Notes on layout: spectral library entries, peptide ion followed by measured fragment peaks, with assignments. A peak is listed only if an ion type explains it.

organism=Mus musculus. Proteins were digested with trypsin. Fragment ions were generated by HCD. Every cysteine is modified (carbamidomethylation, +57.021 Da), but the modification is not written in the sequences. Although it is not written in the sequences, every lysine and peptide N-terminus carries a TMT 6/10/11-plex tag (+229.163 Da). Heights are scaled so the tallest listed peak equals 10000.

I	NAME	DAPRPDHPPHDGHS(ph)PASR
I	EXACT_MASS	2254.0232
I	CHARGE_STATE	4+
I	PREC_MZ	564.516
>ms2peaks
mz = 110.072 ab = 10000 ion = imm H
mz = 112.088 ab = 1719 ion = imm R-NH3
mz = 158.093 ab = 999 ion = y1-NH3
mz = 167.093 ab = 712 ion = internal GH-CO
mz = 175.120 ab = 3438 ion = y1
mz = 195.088 ab = 688 ion = internal GH
mz = 207.125 ab = 753 ion = internal HP-CO
mz = 230.171 ab = 1582 ion = cleaved tag
mz = 235.120 ab = 1130 ion = internal HP
mz = 333.188 ab = 765 ion = y3
mz = 335.198 ab = 992 ion = b4 2+
mz = 345.198 ab = 1544 ion = b1
mz = 416.235 ab = 1083 ion = b2
mz = 430.242 ab = 3757 ion = y4
mz = 441.239 ab = 8711 ion = b6 2+
mz = 447.201 ab = 692 ion = internal PDHP
mz = 499.264 ab = 1326 ion = y5-H3PO4
mz = 509.769 ab = 3445 ion = b7 2+
mz = 570.272 ab = 670 ion = y11-H3PO4 2+
mz = 693.347 ab = 974 ion = y7-H3PO4
Chance of being right: 0.99

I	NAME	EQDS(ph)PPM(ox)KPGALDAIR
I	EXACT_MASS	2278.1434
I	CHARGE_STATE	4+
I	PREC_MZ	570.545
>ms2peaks
mz = 112.088 ab = 628 ion = imm R-NH3
mz = 175.120 ab = 4791 ion = y1
mz = 230.171 ab = 10000 ion = cleaved tag
mz = 331.218 ab = 1120 ion = a1
mz = 359.214 ab = 3444 ion = b1
mz = 359.241 ab = 4446 ion = y3
mz = 487.272 ab = 4955 ion = b2
mz = 585.365 ab = 1728 ion = y9 2+
mz = 602.355 ab = 1068 ion = internal PM(ox)K
mz = 671.319 ab = 968 ion = b4-H3PO4
mz = 675.410 ab = 5041 ion = y11-CH4SO 2+
mz = 675.912 ab = 7196 ion = y11-CH4SO 2+ isotope
mz = 707.411 ab = 1042 ion = y11 2+
mz = 715.411 ab = 1634 ion = y7
mz = 812.465 ab = 4179 ion = y8
Chance of being right: 0.99